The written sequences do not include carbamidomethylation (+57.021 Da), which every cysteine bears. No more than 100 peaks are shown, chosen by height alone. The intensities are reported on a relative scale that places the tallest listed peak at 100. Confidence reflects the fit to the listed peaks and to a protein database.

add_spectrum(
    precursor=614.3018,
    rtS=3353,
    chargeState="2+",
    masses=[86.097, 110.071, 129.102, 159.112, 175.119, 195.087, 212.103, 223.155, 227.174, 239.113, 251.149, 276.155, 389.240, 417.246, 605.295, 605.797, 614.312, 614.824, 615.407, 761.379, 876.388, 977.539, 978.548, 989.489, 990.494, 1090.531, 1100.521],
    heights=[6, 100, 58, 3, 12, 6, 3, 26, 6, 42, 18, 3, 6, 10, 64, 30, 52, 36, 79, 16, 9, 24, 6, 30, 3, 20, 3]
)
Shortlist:
#1 HTLDGTADIER | 0.99
Elemental formula: C50H82N16O20
Explained intensity: 50%
Bonds covered: 5 of 10
Neutral mass: 1226.589 Da
Residues whose order the peaks leave open: L3-D4, G5-D8, I9-E10
Identified fragments: H immonium (110.071), parent-H2O++ (605.295), b2+ (239.113), parent-H2O++ M+1 (605.797), y9+ (989.489), y10+ (1090.531), y7+ (761.379), y1+ (175.119), y3+ (417.246), L/I immonium (86.097), y9+ M+1 (990.494)

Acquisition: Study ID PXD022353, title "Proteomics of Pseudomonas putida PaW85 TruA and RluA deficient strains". Sample origin: Pseudomonas putida KT2440. Sample conditions: strain: PaW85 (KT2440 isogenic); material: whole cells; genotype: wild type; medium: M9 glucose + casamino acids; time: mid-log phase. Cleavage enzyme: trypsin. The mass spectrometer used for acquisition was LTQ Orbitrap XL.